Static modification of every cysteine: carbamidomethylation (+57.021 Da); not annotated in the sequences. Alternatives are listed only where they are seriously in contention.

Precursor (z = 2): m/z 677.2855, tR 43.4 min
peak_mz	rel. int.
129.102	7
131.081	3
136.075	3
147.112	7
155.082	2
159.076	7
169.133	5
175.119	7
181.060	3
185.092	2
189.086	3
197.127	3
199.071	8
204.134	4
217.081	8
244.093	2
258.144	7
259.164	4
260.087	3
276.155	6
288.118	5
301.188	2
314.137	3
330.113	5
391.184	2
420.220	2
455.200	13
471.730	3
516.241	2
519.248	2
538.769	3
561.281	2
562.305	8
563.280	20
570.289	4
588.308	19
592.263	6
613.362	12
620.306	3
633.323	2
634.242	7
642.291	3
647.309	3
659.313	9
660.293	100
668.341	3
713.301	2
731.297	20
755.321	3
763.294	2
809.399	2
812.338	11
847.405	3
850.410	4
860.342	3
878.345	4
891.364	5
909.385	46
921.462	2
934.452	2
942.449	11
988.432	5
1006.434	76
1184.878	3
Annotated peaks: y_1-H2O+ 129.102, immonium Y 136.075, y_1+ 147.112, a_2+ 189.086, b_2-H2O+ 199.071, b_2+ 217.081, y_2-H2O+ 258.144, y_2+ 276.155, b_3-H2O+ 330.113, y_3+ 391.184, y_8++ 455.200, y_5+ 592.263, int. PGYSND 634.242, y_6+ 755.321, y_7+ 812.338, y_8+ 909.385, y_9-H2O+ 988.432, y_9+ 1006.434
Rank 1: ESMPPGYSNDEK [99%]
Modifications: none
Chemical formula: C56H84N14O23S
Mass error: +0.7 ppm
Precursor neutral mass: 1352.556 Da
Order not fixed by the main ion series: E1-S2, S8-N9

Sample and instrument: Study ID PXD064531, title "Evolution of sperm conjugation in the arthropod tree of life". Sample conditions: organism: Cuerna striata; material: spermatostyles (pooled from several males); extract: SDS-PAGE gel slice, in-gel tryptic digest; fraction: gel slice 2. Digestion enzyme: trypsin. Tandem mass spectra were obtained on Orbitrap Fusion Lumos.